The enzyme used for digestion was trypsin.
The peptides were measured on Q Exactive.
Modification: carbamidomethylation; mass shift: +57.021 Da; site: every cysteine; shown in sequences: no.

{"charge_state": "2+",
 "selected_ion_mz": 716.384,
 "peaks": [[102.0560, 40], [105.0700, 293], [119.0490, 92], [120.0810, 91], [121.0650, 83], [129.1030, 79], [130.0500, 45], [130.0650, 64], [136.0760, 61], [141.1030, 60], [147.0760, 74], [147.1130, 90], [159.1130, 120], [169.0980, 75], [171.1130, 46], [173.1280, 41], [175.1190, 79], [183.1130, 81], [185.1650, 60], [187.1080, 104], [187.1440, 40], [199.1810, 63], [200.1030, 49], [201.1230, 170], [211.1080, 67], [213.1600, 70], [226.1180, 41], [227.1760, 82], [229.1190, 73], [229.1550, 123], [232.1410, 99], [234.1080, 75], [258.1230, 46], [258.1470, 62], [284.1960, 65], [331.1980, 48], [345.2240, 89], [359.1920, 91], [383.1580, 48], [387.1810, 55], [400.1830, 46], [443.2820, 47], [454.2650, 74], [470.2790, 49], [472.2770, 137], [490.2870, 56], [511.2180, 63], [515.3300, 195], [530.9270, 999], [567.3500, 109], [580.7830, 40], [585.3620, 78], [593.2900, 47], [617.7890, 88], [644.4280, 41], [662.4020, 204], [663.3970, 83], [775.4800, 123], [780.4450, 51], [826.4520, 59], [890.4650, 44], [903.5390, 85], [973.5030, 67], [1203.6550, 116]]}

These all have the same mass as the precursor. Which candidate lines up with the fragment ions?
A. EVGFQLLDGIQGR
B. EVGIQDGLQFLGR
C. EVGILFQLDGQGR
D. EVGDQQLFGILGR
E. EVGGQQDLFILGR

D
Matched b and y ions: 4 for A, 5 for B, 4 for C, 9 for D and 5 for E.

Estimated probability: 0.99
Interpreted peaks: y6 at 662.40 | y5 at 515.33 | a2 at 201.12 | y7 at 775.48 | y11 at 1203.66 | y2 at 232.14 | immonium F at 120.08 | y3 at 345.22 | y8 at 903.54 | y1 at 175.12 | b2 at 229.12 | b2-H2O at 211.11 | internal-GIL at 284.20 | b5-H2O at 511.22 | a3 at 258.15 | b4-H2O at 383.16 | internal-VGDQ at 400.18 | a1 at 102.06